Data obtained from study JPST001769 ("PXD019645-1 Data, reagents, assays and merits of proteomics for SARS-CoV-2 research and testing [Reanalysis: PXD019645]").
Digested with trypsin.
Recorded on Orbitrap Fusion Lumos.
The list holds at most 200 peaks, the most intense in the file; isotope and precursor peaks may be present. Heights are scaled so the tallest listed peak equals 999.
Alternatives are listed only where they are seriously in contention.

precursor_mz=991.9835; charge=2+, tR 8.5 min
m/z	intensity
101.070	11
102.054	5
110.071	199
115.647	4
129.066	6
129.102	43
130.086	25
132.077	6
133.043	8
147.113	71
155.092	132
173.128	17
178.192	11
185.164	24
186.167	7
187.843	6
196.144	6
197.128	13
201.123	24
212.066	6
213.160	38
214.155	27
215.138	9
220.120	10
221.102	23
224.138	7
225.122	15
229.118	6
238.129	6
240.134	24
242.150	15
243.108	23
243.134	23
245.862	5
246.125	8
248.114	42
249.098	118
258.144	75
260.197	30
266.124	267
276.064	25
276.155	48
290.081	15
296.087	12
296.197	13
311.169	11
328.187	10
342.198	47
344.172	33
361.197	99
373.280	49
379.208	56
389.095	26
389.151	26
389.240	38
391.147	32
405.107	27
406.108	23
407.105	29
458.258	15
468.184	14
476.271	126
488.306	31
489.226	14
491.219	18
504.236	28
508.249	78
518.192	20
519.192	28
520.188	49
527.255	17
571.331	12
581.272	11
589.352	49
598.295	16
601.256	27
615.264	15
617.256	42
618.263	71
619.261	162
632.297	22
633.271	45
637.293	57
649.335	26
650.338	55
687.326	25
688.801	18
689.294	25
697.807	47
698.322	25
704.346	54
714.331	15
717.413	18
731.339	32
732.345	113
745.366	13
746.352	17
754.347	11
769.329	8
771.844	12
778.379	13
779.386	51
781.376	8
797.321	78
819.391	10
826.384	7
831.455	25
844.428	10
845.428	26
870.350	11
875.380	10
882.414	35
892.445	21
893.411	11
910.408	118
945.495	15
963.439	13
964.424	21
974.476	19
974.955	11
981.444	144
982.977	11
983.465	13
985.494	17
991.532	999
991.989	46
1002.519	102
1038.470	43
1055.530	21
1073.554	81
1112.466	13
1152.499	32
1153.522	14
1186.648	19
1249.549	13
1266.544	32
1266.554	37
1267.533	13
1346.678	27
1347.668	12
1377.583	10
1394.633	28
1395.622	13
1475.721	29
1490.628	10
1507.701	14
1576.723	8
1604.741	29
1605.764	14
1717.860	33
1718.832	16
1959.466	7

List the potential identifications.
  HQLEEC(cam)LAGNNQLSLEK - very high, 99%

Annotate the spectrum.
266.124: b2
110.071: H immonium
981.444: b8
476.271: y4
249.098: b2-NH3
910.408: b7
1002.519: y9
361.197: b3-H2O
1073.554: y10
797.321: b6
508.249: b4
258.144: y2-H2O
147.113: y1
637.293: b5
379.208: b3
589.352: y5
276.155: y2
697.807: b12++
991.989: precursor++
1038.470: b9
129.102: y1-H2O
248.114: b2-H2O
389.240: y3
1266.554: b11
882.414: a7
1717.860: y15
1152.499: b10
1604.741: y14
1475.721: y13
1394.633: b12
214.155: internal QL-CO
1346.678: y12
130.086: y1-NH3
831.455: y7
689.294: b12-NH3++
201.123: internal LS
243.108: internal NQ
243.134: internal LE
1055.530: y10-H2O
964.424: b8-NH3
1186.648: y11
688.801: b12-H2O++
491.219: b8++
717.413: y6
173.128: internal LS-CO
985.494: y9-NH3
290.081: internal EC(cam)
225.122: internal LE-H2O
458.258: y4-H2O
945.495: y8
242.150: internal QL
1507.701: b13
963.439: b8-H2O
983.465: precursor-NH3++
982.977: precursor-H2O++
754.347: b13++
101.070: Q immonium
1377.583: b12-NH3
215.138: internal LE-CO
1576.723: b14-H2O
769.329: a6
133.043: C(cam) immonium
129.066: internal AG
238.129: a2
102.054: E immonium

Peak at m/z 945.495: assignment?
m/z 945.495 corresponds to y8, i.e. the last 8 residues (NNQLSLEK), charge 1+.